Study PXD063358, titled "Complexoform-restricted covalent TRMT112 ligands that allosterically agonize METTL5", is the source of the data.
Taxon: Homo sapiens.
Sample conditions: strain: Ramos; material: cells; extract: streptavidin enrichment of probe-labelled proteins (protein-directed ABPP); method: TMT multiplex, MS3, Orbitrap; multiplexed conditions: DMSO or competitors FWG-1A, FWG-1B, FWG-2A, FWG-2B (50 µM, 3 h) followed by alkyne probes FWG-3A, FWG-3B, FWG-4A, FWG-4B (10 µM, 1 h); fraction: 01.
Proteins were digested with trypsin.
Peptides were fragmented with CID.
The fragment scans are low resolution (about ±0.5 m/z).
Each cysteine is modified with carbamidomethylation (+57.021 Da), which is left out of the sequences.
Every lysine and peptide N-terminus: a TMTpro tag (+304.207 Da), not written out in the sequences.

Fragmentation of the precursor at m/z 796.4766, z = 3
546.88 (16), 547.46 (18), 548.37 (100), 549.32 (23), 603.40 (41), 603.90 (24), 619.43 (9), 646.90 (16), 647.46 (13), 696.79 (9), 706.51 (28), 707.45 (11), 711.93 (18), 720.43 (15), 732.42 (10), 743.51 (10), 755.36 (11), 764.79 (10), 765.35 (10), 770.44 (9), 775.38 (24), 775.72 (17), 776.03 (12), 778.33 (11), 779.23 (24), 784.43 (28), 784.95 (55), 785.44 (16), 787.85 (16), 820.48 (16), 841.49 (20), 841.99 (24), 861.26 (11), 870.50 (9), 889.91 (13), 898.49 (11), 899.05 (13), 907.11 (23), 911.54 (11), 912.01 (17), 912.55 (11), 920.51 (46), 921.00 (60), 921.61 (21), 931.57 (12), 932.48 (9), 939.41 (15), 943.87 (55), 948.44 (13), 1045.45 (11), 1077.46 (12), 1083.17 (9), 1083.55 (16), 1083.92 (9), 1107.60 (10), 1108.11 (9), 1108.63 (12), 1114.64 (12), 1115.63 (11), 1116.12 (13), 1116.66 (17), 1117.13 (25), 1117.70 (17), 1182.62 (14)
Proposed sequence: KNQLISFQNGTPK (confidence 99%)
Modified residues: only the fixed ones | Elemental formula: C89[13C]21H182N22[15N]6O29 | Theoretical neutral mass: 2386.4154 Da | Backbone bonds with an ion: 7 of 12 | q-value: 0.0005 | Protein: Fanconi anemia group B protein (FANCB, Q8NB91) | Location: 262-274 | Protein's organism: Homo sapiens
Interpreted peaks: y2 +PK (548.37) | y4 +GT (706.51) | y5 +N (820.48) | y6 +Q (948.44) | y8 +SF (1182.62) | b4++ (546.88) | b5++ +I (603.40) | b6++ +S (646.90) | b7++ +F (720.43) | b8++ +Q (784.95) | b9++ +N (841.49) | b11++ +GT (921.00) | y2 13C (549.32) | y4 13C (707.45)